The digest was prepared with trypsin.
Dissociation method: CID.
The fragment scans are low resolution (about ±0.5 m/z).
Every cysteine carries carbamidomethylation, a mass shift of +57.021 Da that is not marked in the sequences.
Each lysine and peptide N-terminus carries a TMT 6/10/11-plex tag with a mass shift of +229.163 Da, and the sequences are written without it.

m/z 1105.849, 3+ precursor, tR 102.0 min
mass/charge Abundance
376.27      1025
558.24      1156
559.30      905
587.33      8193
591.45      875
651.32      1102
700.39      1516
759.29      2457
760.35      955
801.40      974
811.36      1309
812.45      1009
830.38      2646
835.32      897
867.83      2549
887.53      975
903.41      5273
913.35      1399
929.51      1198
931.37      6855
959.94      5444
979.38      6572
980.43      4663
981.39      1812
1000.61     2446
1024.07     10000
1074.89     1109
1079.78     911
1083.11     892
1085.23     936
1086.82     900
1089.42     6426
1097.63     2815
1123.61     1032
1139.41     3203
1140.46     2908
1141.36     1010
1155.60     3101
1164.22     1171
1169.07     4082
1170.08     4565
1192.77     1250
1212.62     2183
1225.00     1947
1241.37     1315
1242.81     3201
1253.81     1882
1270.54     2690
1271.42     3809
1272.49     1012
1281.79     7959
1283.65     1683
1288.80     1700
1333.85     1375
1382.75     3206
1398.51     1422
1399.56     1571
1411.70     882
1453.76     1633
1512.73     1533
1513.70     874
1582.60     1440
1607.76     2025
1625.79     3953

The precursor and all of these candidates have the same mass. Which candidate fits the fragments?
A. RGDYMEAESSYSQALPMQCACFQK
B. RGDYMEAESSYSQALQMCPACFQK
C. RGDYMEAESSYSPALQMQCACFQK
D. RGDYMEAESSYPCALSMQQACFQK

Which one? B, RGDYMEAESSYSQALQMCPACFQK. b and y ions matched in the spectrum: 12 for A, 16 for B, 9 for C and 9 for D.

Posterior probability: 0.99
Marked peaks:
y6: 979.38
b17(2+): 1089.42
b15(2+): 959.94
y6 iso1: 980.43
b18(2+): 1169.07
y7: 1139.41
y7 iso1: 1140.46
y8: 1270.54
b13(2+): 867.83
y11: 1582.60
y9: 1398.51
y4: 811.36
b3: 558.24
y3: 651.32
y17-18(2+): 1123.61
y1: 376.27
b5-17: 835.32
b8(2+): 591.45